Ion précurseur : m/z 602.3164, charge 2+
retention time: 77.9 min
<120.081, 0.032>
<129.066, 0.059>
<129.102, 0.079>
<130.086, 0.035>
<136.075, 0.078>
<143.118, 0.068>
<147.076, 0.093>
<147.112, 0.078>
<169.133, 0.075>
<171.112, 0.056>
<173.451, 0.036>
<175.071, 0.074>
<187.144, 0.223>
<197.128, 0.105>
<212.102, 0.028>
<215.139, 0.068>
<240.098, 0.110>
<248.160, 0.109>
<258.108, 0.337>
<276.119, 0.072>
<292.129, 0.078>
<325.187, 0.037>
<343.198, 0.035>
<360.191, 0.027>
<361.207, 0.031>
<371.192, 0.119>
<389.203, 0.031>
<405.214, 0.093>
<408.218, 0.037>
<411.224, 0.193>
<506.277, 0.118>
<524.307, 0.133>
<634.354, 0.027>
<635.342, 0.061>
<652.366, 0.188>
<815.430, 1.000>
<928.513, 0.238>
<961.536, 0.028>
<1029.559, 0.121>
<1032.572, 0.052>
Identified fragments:
y1-H2O+	129.102
y1-NH3+	130.086
immonium Y	136.075
a2+	147.076
y1+	147.112
b2+	175.071
int. TI-CO	187.144
int. TI-H2O	197.128
int. TI	215.139
y2+	248.160
b3-H2O+	258.108
b3+	276.119
int. YQ	292.129
a4+	361.207
b4-H2O+	371.192
b4+	389.203
int. IYQ	405.214
y6++	408.218
y3+	411.224
y8-H2O++	506.277
y4+	524.307
y5-H2O+	634.354
y5-NH3+	635.342
y5+	652.366
y6+	815.430
y7+	928.513
y8+	1029.559
Assignment: SSTIYQIYTK (99%)
Modified residues: none
Chemical formula: C55H86N12O18
Bonds covered: 8 of 9
Species: Enterocloster hominis
Measured neutral mass: 1202.618 Da

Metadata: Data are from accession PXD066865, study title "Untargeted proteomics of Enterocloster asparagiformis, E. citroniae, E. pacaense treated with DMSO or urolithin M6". Sample conditions: material: cell lysate; treatment: vehicle (DMSO); time: 4 h. The proteins underwent trypsin digestion. Instrument | Orbitrap Fusion.